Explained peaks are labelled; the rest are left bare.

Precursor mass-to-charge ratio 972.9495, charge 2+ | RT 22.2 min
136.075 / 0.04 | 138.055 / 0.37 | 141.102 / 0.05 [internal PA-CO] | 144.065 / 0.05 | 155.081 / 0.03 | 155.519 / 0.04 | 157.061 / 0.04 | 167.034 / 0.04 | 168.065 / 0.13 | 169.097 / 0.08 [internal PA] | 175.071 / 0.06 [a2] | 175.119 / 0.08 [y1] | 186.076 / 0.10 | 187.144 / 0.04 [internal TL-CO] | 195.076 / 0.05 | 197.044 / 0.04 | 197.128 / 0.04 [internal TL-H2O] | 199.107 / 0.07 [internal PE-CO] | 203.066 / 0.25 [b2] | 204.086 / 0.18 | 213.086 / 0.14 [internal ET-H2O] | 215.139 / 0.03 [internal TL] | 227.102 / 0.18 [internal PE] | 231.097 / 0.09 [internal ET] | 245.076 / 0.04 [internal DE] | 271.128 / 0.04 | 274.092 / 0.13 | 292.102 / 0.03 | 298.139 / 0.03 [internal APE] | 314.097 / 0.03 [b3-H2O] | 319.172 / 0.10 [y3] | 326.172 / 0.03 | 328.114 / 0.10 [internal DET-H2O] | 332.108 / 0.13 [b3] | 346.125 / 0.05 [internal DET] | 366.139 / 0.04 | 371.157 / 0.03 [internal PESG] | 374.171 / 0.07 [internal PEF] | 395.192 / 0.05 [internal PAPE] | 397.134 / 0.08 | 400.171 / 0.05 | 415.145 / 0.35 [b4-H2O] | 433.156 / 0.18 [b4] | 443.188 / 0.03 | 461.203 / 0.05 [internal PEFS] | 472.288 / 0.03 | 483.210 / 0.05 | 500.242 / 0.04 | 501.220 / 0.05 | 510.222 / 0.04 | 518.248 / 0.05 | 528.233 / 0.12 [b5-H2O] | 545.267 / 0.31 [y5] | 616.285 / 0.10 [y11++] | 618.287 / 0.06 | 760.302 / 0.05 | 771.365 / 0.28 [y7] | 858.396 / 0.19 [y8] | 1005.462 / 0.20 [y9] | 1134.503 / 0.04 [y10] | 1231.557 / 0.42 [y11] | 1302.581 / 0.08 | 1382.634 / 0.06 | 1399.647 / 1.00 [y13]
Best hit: SDETLPAPEFSPEPESGR
Probability: 0.99
Formula: C83H125N21O33
Calculated monoisotopic mass: 1943.8749 Da
Precursor mass error: +4.9 ppm
Intensity explained: 71%
Bonds covered: 12 of 17
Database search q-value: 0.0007
Protein match: Alpha-1B-glycoprotein (A1BG, P04217)
Taxon: Homo sapiens
Observed mass: 1943.884 Da
Peptide ends: one end was not made by the enzyme

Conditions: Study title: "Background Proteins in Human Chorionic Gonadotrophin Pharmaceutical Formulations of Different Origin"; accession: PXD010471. The sample was prepared from Homo sapiens. enzyme=trypsin. The fragmentation method was HCD, and the measurements were made on Q Exactive.